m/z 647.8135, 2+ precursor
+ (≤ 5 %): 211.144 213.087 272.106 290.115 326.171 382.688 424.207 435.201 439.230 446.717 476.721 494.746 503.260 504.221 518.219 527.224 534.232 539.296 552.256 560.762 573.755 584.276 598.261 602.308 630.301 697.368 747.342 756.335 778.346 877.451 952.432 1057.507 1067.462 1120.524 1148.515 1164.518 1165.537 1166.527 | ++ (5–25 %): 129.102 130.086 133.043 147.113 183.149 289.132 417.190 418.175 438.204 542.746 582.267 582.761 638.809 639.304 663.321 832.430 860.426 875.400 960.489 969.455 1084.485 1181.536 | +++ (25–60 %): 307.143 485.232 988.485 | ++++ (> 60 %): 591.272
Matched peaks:
147.113,y1 +K
307.143,y2 +C(+57.02)
435.201,y3 +Q
598.261,y4 +Y
756.335,y6 +GT
969.455,y8 +GR
485.232,y8++
1084.485,y9 +D
542.746,y9++
1181.536,y10 +P
591.272,y10++
211.144,b2 +LP
326.171,b3 +D
539.296,b5 +GR
697.368,b7 +GT
860.426,b8 +Y
988.485,b9 +Q
494.746,b9++
1148.515,b10 +C(+57.02)
129.102,y1-H2O
130.086,y1-NH3
289.132,y2-H2O
290.115,y2-NH3
417.190,y3-H2O
418.175,y3-NH3
952.432,y8-NH3
476.721,y8-NH3++
1067.462,y9-NH3
534.232,y9-NH3++
1164.518,y10-NH3
582.267,y10-H2O++
582.761,y10-NH3++
183.149,a2
832.430,a8
960.489,a9
1120.524,a10
638.809,prec-H2O++
639.304,prec-NH3++
213.087,internal PD
584.276,internal PDGRGT
133.043,C(cam) immonium
Call: LPDGRGTYQC(+57.02)K 99%
Modified residues: carbamidomethylation on C10 | Mass error: -0.9 ppm | Observed mass: 1293.612 Da | Residues whose order the peaks leave open: G4-R5, G6-T7

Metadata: Fragmentation mode: HCD. No biological sample was used; the peptides were synthesised.